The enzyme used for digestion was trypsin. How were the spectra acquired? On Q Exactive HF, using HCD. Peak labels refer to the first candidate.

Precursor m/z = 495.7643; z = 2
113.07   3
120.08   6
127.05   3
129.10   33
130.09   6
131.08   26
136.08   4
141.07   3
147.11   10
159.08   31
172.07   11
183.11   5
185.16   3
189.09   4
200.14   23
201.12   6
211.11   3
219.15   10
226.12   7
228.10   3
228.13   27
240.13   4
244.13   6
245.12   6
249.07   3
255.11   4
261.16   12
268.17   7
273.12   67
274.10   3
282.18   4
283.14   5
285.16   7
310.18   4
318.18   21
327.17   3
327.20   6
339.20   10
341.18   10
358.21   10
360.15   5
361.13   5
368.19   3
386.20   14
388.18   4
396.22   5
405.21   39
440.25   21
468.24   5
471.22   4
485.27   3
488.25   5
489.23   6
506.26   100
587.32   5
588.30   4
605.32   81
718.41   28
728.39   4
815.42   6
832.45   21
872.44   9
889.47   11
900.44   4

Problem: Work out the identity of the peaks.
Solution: {"147.11": "y1 +K", "261.16": "y2 +N", "318.18": "y3 +G", "405.21": "y4 +S", "506.26": "y5 +T", "605.32": "y6 +V", "718.41": "y7 +L", "832.45": "y8 +N", "889.47": "y9 +G", "159.08": "b2 +TG", "273.12": "b3 +N", "386.20": "b4 +L", "485.27": "b5 +V", "129.10": "y1-H2O", "130.09": "y1-NH3", "244.13": "y2-NH3", "388.18": "y4-NH3", "488.25": "y5-H2O", "489.23": "y5-NH3", "587.32": "y6-H2O", "588.30": "y6-NH3", "815.42": "y8-NH3", "872.44": "y9-NH3", "141.07": "b2-H2O", "255.11": "b3-H2O", "368.19": "b4-H2O", "468.24": "b5-NH3", "131.08": "a2", "245.12": "a3", "358.21": "a4", "172.07": "int(GN)", "183.11": "int(VT-H2O)", "189.09": "int(TS)", "200.14": "int(NL-CO)", "201.12": "int(VT)", "228.13": "int(NL)", "285.16": "int(GNL)", "327.20": "int(NLV)", "360.15": "int(TSGN)"}

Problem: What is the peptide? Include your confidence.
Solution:
* TGNLVTSGNK (firm, 99%)

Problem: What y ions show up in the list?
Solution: y1, y2, y3, y4, y5, y6, y7, y8 and y9.

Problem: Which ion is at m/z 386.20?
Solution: The peak at m/z 386.20 is the ion b4, which here means the first 4 residues (TGNL), charge 1+.

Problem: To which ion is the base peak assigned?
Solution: The signal at m/z 506.26 corresponds to y5, namely the last 5 residues (TSGNK), charge 1+.